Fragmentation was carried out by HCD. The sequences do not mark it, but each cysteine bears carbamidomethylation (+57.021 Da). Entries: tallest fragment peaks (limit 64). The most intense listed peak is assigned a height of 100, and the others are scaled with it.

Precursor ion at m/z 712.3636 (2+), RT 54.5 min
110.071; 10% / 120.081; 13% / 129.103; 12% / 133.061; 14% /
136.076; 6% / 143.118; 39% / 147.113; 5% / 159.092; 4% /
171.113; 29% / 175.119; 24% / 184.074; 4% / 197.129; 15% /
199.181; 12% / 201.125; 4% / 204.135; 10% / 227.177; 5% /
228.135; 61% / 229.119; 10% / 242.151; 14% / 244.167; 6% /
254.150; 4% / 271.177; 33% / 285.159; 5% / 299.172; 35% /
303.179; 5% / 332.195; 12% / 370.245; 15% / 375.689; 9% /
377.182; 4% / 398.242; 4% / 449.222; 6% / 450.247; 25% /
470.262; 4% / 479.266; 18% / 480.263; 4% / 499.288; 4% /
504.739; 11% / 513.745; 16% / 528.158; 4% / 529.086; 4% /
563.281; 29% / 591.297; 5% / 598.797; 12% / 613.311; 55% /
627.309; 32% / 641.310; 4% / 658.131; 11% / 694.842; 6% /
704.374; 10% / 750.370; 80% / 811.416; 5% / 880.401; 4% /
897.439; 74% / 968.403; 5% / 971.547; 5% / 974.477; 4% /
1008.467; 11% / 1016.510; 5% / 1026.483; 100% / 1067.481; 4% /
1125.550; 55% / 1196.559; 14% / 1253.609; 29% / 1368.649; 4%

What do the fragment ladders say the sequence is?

For precursor m/z 712.3636 and charge 2+: neutral mass 1422.713 Da.

y ladder as read from the C-terminus, with water plus a proton (19.018) as the base:
y1 175.119: +156.101 = R
y2 303.179: +128.060 = Q
y3 450.247: +147.068 = F
y4 613.311: +163.064 = Y
y5 750.370: +137.059 = H
y6 897.439: +147.069 = F
y7 1026.483: +129.044 = E
y8 1125.550: +99.067 = V
y 1253.609: +128.059 = perhaps Q, or A + G (order unknown)
Remainder from the last y ion to MH+: 170.11 = perhaps A + V, or G + L/I (order unknown)

b series, reading in from the N-terminus, initial value a proton (1.007):
b2 171.113: +170.106 = perhaps A + V, or G + L/I (order unknown)
b3 228.135: +57.022 = G
b4 299.172: +71.037 = A
b5 398.242: +99.070 = V
b 811.416: +413.174 = a stretch that the mass alone does not identify
b 974.477: +163.061 = Y
Interval from the last b ion to the full peptide (MH+ less H2O): 431.23 = a stretch that the mass alone does not identify

These steps get as far as <gap 170.106>GAVEFHYFQR, leaving the gaps open.

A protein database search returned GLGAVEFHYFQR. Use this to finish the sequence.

- GL: calculated 170.106, observed 170.106
Total: 1422.704 Da calculated, 1422.713 Da from the precursor.

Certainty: 0.99
Matched peaks: 110.071 imm(H); 120.081 imm(F); 136.076 imm(Y); 143.118 a2; 171.113 b2; 175.119 y1; 201.125 VE-CO internal; 228.135 b3; 229.119 VE internal; 242.151 LGA internal; 271.177 a4; 299.172 b4; 303.179 y2; 370.245 a5; 398.242 b5; 449.222 y6^2+; 450.247 y3; 504.739 y7-H2O^2+; 513.745 y7^2+; 563.281 y8^2+; 598.797 y9^2+; 613.311 y4; 627.309 y10^2+; 750.370 y5; 811.416 b8; 897.439 y6; 974.477 b9; 1008.467 y7-H2O; 1026.483 y7; 1125.550 y8; 1253.609 y10